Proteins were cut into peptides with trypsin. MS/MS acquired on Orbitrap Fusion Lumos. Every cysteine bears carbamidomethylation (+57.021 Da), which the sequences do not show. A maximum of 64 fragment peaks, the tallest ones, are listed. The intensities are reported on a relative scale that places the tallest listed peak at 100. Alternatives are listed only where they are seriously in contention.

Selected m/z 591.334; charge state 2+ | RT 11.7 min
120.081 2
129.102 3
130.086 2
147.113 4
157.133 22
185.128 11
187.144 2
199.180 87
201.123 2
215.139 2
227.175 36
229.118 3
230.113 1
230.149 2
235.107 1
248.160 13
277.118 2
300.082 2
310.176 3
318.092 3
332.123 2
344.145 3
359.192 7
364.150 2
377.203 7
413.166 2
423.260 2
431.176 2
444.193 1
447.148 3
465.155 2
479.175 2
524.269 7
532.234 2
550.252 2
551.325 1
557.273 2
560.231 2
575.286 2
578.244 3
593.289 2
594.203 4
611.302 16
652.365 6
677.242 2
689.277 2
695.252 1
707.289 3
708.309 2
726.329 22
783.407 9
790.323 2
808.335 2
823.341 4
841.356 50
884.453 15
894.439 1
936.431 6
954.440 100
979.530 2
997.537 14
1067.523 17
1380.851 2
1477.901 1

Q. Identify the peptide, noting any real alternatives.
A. AILTMTQLYK
Estimated confidence: very strong
Other possibilities: none close

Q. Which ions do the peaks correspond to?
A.
* 129.102 = y(1)-H2O
* 130.086 = y(1)-NH3
* 147.113 = y(1)
* 157.133 = a(2)
* 185.128 = b(2)
* 310.176 = y(2)
* 423.260 = y(3)
* 652.365 = y(5)
* 783.407 = y(6)
* 884.453 = y(7)
* 979.530 = y(8)-H2O
* 997.537 = y(8)

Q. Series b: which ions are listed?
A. b2.

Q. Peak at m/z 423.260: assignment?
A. For m/z 423.260, the assignment is y(3): the last 3 residues (LYK), charge 1+.

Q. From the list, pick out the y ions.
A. y1, y2, y3, y5, y6, y7 and y8.